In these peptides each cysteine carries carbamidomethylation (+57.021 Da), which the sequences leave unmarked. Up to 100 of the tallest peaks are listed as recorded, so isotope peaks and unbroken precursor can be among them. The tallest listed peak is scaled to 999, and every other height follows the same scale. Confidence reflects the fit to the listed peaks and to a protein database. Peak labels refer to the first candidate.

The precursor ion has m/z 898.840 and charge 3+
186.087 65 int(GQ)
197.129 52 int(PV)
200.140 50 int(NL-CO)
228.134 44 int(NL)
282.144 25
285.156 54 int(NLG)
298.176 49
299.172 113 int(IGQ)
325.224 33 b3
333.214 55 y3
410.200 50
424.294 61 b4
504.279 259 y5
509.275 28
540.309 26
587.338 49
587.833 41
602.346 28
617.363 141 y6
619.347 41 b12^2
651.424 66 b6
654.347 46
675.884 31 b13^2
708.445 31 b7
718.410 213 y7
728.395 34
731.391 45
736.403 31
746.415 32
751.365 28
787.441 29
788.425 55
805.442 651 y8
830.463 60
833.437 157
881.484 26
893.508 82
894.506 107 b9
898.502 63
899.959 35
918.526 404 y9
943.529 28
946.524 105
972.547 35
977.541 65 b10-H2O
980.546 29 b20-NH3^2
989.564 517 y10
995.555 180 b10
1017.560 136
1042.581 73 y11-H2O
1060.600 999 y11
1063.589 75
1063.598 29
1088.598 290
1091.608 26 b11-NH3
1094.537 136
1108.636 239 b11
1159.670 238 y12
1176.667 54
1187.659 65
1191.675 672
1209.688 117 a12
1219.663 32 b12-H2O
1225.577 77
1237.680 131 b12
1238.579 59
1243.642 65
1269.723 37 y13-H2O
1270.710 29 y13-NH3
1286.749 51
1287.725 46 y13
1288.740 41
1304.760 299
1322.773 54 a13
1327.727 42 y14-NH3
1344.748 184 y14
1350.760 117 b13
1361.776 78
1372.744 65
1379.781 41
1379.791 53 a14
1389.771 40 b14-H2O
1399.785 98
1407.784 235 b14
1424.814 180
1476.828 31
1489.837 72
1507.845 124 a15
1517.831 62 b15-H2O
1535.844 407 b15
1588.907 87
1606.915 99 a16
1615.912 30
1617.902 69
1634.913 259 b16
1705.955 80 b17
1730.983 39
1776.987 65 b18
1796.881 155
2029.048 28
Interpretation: KPVVNLGGETLT[Formyl]IGQVAAISTIGNSVK
Certainty: 0.90
Competing matches: none found
Molecular formula: C118H204N32O39 | Matched intensity: 63% | Backbone bonds with an ion: 19 of 26 | Observed mass: 2693.498 Da

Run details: The biological source of the sample is Arabidopsis thaliana. Experimental condition: strain: Col-0; material: root; treatment: biotin 150 µM, 1 h; extract: streptavidin pull-down of biotinylated proteins. Proteins were cut into peptides with trypsin. Measurements were performed with Q Exactive HF as the instrument. Processing: isotope clusters collapsed and converted to charge 1; other peaks left as measured.